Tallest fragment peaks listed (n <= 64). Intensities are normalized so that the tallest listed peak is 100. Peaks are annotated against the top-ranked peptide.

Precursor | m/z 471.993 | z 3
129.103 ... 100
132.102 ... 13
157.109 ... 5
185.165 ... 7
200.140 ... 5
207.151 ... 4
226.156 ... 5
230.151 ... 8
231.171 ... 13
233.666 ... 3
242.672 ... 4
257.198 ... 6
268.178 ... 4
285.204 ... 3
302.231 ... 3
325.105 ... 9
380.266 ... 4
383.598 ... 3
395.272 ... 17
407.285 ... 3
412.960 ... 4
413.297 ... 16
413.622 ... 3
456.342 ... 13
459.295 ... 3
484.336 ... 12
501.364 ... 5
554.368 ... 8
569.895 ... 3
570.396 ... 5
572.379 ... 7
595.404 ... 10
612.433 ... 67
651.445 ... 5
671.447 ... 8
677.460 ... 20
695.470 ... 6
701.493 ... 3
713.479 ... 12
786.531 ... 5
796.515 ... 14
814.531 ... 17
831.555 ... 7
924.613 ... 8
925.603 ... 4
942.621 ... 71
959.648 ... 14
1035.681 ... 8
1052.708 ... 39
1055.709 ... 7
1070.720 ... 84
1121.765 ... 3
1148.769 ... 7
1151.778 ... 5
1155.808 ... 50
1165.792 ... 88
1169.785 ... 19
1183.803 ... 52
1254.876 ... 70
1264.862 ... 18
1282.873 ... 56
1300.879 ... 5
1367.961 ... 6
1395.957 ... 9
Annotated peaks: 132.102 -> y1 +L | 231.171 -> y2 +V | 701.493 -> y6 | 285.204 -> b2 +RK | 413.297 -> b3 +K | 207.151 -> b3++ | 484.336 -> b4 +A | 242.672 -> b4++ | 612.433 -> b5 +K | 713.479 -> b6 +T | 814.531 -> b7 +T | 942.621 -> b8 +K | 1070.720 -> b9 +K | 1183.803 -> b10 +I | 1282.873 -> b11 +V | 268.178 -> b2-NH3 | 233.666 -> b4-H2O++ | 595.404 -> b5-NH3 | 695.470 -> b6-H2O | 796.515 -> b7-H2O | 924.613 -> b8-H2O | 925.603 -> b8-NH3 | 1052.708 -> b9-H2O | 1165.792 -> b10-H2O | 1264.862 -> b11-H2O | 456.342 -> a4 | 786.531 -> a7 | 1155.808 -> a10 | 1254.876 -> a11 | 200.140 -> int(KA) | 230.151 -> int(KT) | 257.198 -> int(KK) | 459.295 -> int(KTTK)
Suggested sequence: RKKAKTTKKIVL
Estimated confidence: very strong, 99%
Lower-ranked matches: none
Intensity explained: 71%
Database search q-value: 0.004
Measured neutral mass: 1412.957 Da

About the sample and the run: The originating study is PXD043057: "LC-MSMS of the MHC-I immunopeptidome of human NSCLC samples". Organism of origin: Homo sapiens. Sample details: material: lung tumor tissue; clinical group: non-small cell lung carcinoma; extract: MHC class I immunoprecipitation (W6/32), eluted peptides. Peptides analyzed as is, no protease digest. For these measurements the instrument was orbitrap.